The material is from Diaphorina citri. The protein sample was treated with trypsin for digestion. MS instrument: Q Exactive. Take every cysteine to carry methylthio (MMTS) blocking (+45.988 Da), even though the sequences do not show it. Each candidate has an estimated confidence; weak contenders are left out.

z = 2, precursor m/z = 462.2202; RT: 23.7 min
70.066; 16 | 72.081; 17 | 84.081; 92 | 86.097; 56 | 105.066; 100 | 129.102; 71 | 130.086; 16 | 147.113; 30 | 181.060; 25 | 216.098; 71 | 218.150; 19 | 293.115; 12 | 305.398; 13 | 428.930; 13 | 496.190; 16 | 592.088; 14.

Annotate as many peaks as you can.
immonium V (72.081), immonium K-17 (84.081), immonium L/I (86.097), y1-18 (129.102), y1-17 (130.086), y1 (147.113), b2 (216.098), y2 (218.150), y4 (496.190)

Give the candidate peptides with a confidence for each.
{"SQLVECAK": 0.99}

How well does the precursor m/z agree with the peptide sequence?
The mass error is +0.7 ppm, as the calculated m/z is 462.2199.

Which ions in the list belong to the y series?
y1, y2 and y4.